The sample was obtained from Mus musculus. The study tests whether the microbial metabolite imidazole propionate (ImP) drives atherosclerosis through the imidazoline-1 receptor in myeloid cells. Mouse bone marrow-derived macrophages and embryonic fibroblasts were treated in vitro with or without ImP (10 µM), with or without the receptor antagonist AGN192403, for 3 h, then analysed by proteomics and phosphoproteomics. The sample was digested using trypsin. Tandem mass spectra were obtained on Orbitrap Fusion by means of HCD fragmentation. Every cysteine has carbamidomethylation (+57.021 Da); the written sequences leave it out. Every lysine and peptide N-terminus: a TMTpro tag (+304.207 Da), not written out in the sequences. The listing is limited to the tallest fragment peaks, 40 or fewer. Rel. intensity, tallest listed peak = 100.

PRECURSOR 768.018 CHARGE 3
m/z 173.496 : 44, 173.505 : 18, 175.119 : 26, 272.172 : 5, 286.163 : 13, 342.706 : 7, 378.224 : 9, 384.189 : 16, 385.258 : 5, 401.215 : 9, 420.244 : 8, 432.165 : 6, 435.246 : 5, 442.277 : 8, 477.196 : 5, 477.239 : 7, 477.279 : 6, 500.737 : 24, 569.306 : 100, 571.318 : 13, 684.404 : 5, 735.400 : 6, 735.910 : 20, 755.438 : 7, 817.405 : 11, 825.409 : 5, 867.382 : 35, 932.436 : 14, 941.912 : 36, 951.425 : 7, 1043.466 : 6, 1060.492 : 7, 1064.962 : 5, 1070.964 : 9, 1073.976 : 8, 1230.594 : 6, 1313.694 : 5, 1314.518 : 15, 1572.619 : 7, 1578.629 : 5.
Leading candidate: N(deam)GSFGGTFNDCRDPAPER, probability 80%
Explained peaks: 569.306 (y5) | 941.912 (y17 2+) | 867.382 (b13 2+) | 175.119 (y1) | 500.737 (y8 2+) | 384.189 (y3-NH3) | 401.215 (y3) | 420.244 (b1) | 951.425 (b15 2+) | 432.165 (DCR internal) | 825.409 (b6)